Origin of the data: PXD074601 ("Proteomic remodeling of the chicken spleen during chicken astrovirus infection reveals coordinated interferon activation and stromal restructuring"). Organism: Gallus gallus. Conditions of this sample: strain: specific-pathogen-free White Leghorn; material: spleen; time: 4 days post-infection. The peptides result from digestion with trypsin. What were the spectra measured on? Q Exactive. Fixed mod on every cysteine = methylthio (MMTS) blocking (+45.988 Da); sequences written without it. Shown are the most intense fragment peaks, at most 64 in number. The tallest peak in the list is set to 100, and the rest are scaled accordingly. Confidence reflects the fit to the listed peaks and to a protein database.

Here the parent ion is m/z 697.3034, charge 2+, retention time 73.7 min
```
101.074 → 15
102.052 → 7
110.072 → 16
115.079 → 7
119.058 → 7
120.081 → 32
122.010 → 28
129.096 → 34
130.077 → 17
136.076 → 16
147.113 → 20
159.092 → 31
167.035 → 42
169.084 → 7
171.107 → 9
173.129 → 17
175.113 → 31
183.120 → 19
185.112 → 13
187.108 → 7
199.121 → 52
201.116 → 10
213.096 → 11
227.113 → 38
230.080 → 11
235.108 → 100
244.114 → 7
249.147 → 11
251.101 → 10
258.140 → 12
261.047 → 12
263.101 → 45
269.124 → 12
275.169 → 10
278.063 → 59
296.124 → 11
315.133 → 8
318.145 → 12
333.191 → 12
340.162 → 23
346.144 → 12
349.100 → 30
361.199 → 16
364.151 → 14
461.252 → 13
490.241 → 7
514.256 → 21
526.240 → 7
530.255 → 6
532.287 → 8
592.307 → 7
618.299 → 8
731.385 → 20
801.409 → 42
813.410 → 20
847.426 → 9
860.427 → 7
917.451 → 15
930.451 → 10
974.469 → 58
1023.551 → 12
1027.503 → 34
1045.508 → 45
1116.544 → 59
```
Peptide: CQAAGGELQEWR, probability 99%
PTMs: only the fixed ones; Elemental formula: C57H88N18O19S2; Theoretical neutral mass: 1392.5915 Da; Error: +0.6 ppm; Bond coverage: 9 of 11; Protein: VWFD domain-containing protein (LOC429249, A0A8V0X6K1); Location: 2661-2672; Protein's organism: Gallus gallus; Observed mass: 1392.592 Da; Cleavage: one end was not made by the enzyme; Residues the ladder does not order: C1-Q2, W11-R12
Ions assigned:
- 122.010: a1
- 159.092: immonium W
- 278.063: b2
- 315.133: int(AGGE)
- 349.100: b3
- 361.199: y2
- 490.241: y3
- 514.256: y9-H2O++
- 618.299: y4
- 731.385: y5
- 860.427: y6
- 917.451: y7
- 974.469: y8
- 1027.503: y9-H2O
- 1045.508: y9
- 1116.544: y10